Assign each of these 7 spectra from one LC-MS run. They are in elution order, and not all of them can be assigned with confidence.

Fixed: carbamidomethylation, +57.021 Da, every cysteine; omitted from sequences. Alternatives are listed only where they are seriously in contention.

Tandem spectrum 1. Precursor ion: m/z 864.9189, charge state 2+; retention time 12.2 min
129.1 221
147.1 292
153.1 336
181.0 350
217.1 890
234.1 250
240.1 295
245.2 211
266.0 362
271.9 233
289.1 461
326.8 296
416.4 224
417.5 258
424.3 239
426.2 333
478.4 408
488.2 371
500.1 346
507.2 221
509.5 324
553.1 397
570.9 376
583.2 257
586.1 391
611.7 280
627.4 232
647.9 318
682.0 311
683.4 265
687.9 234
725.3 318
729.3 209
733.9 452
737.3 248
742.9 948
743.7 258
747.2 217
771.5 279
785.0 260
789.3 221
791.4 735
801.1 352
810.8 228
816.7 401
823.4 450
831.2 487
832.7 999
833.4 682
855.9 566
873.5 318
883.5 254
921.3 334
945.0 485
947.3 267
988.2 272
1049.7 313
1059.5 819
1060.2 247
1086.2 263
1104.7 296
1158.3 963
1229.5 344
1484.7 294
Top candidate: M[Oxidation]PPASAVNNSNAAAQAAK, 99%
PTMs: oxidation on M1 | Mass error: -1.6 ppm | Intensity explained: 39% | Precursor neutral mass: 1727.823 Da
Peaks accounted for: 1158.3 (y12+), 742.9 (y16++), 217.1 (a2+), 1059.5 (y11+), 791.4 (y17++), 855.9 (precursor-H2O++), 831.2 (y9+), 289.1 (y3+), 553.1 (b6-H2O+), 570.9 (b6+ or y12-H2O++), 488.2 (y5+), 500.1 (b5+), 1229.5 (y13+), 1484.7 (y16+), 147.1 (y1+), 271.9 (y3-NH3+), 416.4 (y9++), 129.1 (y1-H2O+), 245.2 (b2+)

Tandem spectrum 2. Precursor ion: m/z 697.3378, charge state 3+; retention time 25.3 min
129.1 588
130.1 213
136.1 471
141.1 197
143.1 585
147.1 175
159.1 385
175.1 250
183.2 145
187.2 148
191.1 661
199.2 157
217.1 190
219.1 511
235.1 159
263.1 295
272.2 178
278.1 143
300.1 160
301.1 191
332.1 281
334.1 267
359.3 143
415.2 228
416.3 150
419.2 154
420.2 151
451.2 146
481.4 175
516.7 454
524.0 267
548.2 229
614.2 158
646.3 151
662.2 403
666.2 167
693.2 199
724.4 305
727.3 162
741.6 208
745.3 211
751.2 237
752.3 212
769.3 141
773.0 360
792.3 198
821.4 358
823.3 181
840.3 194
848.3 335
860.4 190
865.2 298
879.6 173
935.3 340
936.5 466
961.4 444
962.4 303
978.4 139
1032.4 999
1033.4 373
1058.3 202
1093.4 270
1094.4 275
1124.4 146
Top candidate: SMILYHQNAPSWNEMLR, 99%
PTMs: none | Mass error: +2.0 ppm | Intensity explained: 41% | Precursor neutral mass: 2088.992 Da
Peaks accounted for: 1032.4 (y8+), 191.1 (a2+), 219.1 (b2+), 136.1 (imm(Y)), 936.5 (y15++), 516.7 (y8++), 662.2 (y5+), 159.1 (imm(W)), 1033.4 (y8+ isotope), 935.3 (y7+), 848.3 (y6+), 332.1 (b3+), 175.1 (y1+), 548.2 (y4+), 745.3 (b6+), 1058.3 (b9+), 823.3 (y13++), 727.3 (b6-H2O+), 419.2 (y3+)

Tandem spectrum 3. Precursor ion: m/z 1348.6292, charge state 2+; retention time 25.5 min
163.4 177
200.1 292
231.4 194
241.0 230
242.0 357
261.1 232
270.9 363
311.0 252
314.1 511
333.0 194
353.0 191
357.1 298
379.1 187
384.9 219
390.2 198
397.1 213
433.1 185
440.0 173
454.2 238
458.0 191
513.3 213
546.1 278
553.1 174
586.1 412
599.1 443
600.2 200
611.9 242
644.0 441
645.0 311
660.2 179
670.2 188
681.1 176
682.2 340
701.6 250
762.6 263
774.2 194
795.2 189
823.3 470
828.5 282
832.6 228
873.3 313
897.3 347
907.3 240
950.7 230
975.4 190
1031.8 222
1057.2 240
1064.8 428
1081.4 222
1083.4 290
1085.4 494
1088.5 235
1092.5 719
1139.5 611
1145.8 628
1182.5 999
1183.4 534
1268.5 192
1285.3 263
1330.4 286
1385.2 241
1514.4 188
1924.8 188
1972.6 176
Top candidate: MCQHSPSVQMVQTPPDVDLEELR, 90%
PTMs: only the fixed ones | Mass error: +1.3 ppm | Intensity explained: 23% | Precursor neutral mass: 2695.244 Da
Peaks accounted for: 1182.5 (y10+), 1139.5 (y20++), 1183.4 (y10+ isotope), 1085.4 (y9+), 644.0 (b5+), 873.3 (y7+), 546.1 (y4+), 1285.3 (b11+), 774.2 (y6+), 1514.4 (b13+)

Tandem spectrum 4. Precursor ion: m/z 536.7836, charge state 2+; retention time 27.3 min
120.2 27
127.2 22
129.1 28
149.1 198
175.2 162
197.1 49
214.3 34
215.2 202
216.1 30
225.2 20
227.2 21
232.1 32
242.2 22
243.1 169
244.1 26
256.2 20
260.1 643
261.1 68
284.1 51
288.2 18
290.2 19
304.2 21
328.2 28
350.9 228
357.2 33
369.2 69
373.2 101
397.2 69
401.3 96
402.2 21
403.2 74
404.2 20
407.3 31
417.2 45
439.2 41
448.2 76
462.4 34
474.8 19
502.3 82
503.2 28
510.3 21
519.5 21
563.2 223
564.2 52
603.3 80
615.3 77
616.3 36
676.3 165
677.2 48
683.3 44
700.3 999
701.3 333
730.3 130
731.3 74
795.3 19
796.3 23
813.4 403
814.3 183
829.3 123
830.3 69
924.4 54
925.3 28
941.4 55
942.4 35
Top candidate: MQLPWLER, 99%
PTMs: none | Mass error: -0.8 ppm | Intensity explained: 56% | Precursor neutral mass: 1071.553 Da
Peaks accounted for: 700.3 (y5+), 260.1 (b2+), 813.4 (y6+), 701.3 (y5+ isotope), 350.9 (y5++), 814.3 (y6+ isotope), 243.1 (b2-NH3+), 175.2 (y1+), 373.2 (b3+), 603.3 (y4+), 417.2 (y3+), 683.3 (y5-NH3+), 232.1 (a2+), 407.3 (y6++), 242.2 (b2-H2O+), 304.2 (y2+)

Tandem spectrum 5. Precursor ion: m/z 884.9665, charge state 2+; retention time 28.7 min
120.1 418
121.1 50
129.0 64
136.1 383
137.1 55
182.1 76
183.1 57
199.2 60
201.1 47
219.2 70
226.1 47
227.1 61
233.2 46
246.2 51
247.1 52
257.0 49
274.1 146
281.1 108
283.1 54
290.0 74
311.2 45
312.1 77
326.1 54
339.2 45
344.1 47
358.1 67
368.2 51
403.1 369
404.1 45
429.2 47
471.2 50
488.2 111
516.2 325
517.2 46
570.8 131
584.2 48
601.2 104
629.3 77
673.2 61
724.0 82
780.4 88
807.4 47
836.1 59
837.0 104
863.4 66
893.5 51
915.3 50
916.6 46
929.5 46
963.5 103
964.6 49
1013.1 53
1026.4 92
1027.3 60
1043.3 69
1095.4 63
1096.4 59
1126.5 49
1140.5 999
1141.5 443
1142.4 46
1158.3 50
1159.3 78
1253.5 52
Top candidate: LCELLPQLEAVQEAR, 99%
PTMs: only the fixed ones | Mass error: -0.3 ppm | Intensity explained: 48% | Precursor neutral mass: 1767.918 Da
Peaks accounted for: 1140.5 (y10+), 1141.5 (y10+ isotope), 403.1 (b3+), 516.2 (b4+), 274.1 (b2+), 570.8 (y10++), 488.2 (a4+), 601.2 (a5+), 1026.4 (y9-NH3+), 629.3 (b5+), 358.1 (y3-NH3+), 673.2 (y6+), 1027.3 (y9-NH3+ isotope), 1253.5 (y11+), 915.3 (y8+), 584.2 (y5-H2O+), 517.2 (b4+ isotope), 404.1 (b3+ isotope)

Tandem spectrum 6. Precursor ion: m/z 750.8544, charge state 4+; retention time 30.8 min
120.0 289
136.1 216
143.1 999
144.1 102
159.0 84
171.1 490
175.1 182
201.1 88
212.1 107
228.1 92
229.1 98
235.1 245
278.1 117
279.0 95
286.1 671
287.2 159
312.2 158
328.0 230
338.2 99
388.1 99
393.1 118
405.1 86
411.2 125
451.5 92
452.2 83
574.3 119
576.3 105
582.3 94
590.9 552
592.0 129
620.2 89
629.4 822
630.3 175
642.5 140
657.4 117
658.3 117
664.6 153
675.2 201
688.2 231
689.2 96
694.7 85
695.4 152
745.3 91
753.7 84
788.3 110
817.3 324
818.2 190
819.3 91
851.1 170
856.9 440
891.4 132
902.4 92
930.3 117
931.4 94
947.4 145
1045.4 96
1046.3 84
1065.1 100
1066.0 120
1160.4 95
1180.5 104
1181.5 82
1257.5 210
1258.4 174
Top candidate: GLDFPNVQHVINYDMPDDIENYVHR, 99%
PTMs: none | Mass error: +0.4 ppm | Intensity explained: 54% | Precursor neutral mass: 2999.388 Da
Peaks accounted for: 143.1 (a2+), 629.4 (y10++), 286.1 (b3+), 171.1 (b2+), 856.9 (y21+++), 817.3 (y6+), 120.0 (imm(F)), 688.2 (y5+), 136.1 (imm(Y)), 1257.5 (y10+), 818.2 (y6+ isotope), 175.1 (y1+), 1258.4 (y10+ isotope), 312.2 (y2+), 947.4 (y15++), 411.2 (y3+), 574.3 (y4+), 930.3 (y7+), 689.2 (y5+ isotope), 1045.4 (y8+), 1160.4 (y9+), 405.1 (a4+)

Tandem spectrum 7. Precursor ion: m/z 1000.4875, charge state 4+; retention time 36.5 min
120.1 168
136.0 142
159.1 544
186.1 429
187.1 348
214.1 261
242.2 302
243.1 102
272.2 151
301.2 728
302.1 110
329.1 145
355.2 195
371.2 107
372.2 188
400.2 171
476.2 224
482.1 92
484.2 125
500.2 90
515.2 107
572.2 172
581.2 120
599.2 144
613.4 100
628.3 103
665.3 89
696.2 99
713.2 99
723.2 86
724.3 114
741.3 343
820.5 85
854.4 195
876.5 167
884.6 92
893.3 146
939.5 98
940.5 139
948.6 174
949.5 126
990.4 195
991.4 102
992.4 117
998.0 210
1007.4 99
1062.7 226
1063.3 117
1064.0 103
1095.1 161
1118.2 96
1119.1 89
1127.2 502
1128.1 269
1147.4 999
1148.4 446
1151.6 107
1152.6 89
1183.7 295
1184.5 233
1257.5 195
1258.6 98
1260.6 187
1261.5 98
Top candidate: SVNVDTSNYTYELFLEEVQQTAHVQLPHAIFM[Oxidation]MK, 50%; or SVNVDTSNYTYELFLEEVQQTAHVQLPHAIFMM[Oxidation]K, 45%
Same sequence; the site is what is uncertain.
Precursor neutral mass: 3997.921 Da
Peaks accounted for for the first candidate: 301.2 (b3+), 159.1 (a2+), 1127.2 (y19++), 1183.7 (y20++), 1062.7 (y18++), 998.0 (y17++), 990.4 (y8+), 1257.5 (y21++ or b22-H2O++), 372.2 (a4+), 948.6 (y16++), 572.2 (y4+), 400.2 (b4+), 120.1 (imm(F)), 893.3 (y7+), 599.2 (b6-NH3+), 136.0 (imm(Y)), 1063.3 (b10-H2O+), 515.2 (b5+), 991.4 (y8+ isotope), 1007.4 (y25+++), 884.6 (y15++), 820.5 (y14++)

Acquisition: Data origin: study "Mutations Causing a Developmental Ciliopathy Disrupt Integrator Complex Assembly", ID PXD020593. Species listed for the study: Drosophila melanogaster and Homo sapiens. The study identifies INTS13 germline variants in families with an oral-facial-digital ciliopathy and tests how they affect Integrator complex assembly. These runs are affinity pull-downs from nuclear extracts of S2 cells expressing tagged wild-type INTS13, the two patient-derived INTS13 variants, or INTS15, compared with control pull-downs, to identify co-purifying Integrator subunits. Experimental condition: strain: S2. Enzyme used for proteolysis: trypsin. The mass spectrometer used for acquisition was Orbitrap Fusion. The fragment scans are low resolution (about ±0.5 m/z).